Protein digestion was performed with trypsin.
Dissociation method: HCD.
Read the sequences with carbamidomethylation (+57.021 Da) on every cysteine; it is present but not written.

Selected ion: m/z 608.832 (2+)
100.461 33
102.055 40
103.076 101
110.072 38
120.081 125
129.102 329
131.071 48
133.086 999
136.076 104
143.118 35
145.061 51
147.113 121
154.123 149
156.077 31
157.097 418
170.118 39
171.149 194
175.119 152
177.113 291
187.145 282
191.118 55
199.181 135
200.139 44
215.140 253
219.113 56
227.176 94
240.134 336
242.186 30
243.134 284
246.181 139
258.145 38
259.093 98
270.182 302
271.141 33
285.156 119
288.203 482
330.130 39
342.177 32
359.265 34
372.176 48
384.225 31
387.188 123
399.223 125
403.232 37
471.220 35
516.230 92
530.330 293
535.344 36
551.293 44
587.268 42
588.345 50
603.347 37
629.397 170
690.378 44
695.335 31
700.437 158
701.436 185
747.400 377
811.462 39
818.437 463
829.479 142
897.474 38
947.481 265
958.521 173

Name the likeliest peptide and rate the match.
1. [+43.0058]-LLEAGSSLDIR (90%)

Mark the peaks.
{"E immonium": 102.055, "a1": 129.102, "b1": 157.097, "y1": 175.119, "a2": 242.186, "b2": 270.182, "y2": 288.203, "b3": 399.223, "y3": 403.232, "y5": 603.347, "y6": 690.378, "y7": 747.400, "y8": 818.437, "y9": 947.481}